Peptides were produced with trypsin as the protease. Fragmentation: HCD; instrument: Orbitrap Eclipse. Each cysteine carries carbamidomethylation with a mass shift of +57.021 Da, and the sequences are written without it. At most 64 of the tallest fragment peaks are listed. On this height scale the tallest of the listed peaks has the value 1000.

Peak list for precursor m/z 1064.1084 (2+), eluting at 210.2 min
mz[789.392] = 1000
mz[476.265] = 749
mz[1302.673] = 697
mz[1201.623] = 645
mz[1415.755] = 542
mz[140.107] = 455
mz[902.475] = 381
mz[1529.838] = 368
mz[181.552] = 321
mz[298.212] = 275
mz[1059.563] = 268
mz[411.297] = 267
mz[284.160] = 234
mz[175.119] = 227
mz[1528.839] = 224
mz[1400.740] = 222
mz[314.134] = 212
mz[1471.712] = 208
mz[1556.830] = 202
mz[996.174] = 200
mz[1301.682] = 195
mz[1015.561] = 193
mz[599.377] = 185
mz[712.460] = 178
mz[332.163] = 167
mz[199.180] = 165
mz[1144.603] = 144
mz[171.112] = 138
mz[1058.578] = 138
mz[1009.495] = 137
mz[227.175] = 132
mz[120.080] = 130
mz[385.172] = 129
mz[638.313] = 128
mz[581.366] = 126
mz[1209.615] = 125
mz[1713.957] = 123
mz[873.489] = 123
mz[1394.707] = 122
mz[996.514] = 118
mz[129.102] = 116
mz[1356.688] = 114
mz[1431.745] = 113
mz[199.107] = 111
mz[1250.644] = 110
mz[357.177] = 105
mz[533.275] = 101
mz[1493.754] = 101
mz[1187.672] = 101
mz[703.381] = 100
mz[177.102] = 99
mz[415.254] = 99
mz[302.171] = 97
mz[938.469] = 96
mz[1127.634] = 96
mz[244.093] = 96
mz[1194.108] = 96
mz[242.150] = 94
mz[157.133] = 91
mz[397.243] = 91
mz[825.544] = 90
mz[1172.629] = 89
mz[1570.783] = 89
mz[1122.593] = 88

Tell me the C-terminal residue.
The residue is arginine (R).

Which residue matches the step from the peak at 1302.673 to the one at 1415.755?
Here the gap is 113.082, a match for leucine or isoleucine (L/I) with its residue mass of 113.084.

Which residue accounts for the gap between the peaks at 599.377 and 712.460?
The step is 113.083; leucine or isoleucine (L/I) has residue mass 113.084 and matches it.

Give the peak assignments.
- y1 +R, 175.119
- y4 +GMI, 476.265
- y7 +PTD, 789.392
- y8 +L, 902.475
- y9 +L, 1015.561
- y10 +E, 1144.603
- y11 +G, 1201.623
- y12 +T, 1302.673
- y13 +L, 1415.755
- y14 +L, 1528.839
- b3 +STL, 302.171
- b4 +L, 415.254
- b5 +K(+56.03), 599.377
- b6 +L, 712.460
- b7 +L, 825.544
- b3-H2O, 284.160
- b4-H2O, 397.243
- b5-H2O, 581.366
- int(PT-CO), 171.112
- int(PT), 199.107
- int(LL-CO), 199.180
- int(LL), 227.175
- int(LK(+56.03)), 298.212
- int(PTD), 314.134
- int(LLK(+56.03)), 411.297
- y14 M+1, 1529.838

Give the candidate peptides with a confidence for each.
STLLK(+56.03)LLTGELLPTDGMIR
Confidence: 90%
Not ruled out: none found